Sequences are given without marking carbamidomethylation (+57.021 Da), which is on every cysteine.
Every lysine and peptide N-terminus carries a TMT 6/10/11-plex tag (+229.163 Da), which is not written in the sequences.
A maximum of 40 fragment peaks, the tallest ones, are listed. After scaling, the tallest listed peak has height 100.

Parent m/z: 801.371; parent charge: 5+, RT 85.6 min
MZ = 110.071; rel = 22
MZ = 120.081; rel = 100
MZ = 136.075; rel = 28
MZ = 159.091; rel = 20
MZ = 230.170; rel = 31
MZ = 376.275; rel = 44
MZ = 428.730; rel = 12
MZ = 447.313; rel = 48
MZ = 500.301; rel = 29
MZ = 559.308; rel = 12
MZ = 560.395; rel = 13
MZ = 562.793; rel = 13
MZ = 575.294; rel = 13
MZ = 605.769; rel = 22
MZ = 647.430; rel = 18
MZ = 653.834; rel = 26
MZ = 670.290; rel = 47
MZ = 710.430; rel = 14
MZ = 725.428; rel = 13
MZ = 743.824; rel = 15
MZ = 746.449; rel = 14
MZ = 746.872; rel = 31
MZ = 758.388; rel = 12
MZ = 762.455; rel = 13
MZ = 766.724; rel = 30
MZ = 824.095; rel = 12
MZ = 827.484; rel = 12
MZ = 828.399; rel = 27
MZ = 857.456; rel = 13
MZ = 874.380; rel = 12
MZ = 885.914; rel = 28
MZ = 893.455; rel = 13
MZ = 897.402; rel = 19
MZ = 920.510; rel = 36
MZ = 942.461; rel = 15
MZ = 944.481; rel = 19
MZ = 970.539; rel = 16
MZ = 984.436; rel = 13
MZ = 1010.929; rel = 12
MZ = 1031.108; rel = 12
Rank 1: WNDHDSPEEFNFASDVLDYWAQMEEEGKR [probable, 90%]
PTMs: only the fixed ones
Elemental formula: C172[13C]8H254N42[15N]2O58S
Backbone bonds with an ion: 12 of 28
Source protein: Acyl-coenzyme A synthetase ACSM1, mitochondrial (Acsm1, Q91VA0)
Organism: Mus musculus
Measured neutral mass: 4001.819 Da
Stretches of unproven order: W1-D5, P7-E8, N11-F12, A13-D15, A21-R29
Peak identities: imm(F) 120.081, b9++ 670.290, intact tag 230.170, y10++ 746.872, imm(Y) 136.075, y12++ 885.914, y11++ 828.399, y9++ 653.834, b8++ 605.769, imm(H) 110.071, imm(W) 159.091, b5+ 897.402, y13++ 942.461, b10++ 743.824, b6+ 984.436, b12++ 874.380, b15++ 1010.929

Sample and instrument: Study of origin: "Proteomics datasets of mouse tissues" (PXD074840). Taxon: Mus musculus. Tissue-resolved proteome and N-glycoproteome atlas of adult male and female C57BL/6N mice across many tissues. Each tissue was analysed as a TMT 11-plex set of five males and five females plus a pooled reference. Experimental condition: strain: C57BL/6N; sex: male and female mixed in TMT set. The digest was prepared with trypsin. Note that the data were acquired on Orbitrap Exploris 240 with HCD fragmentation.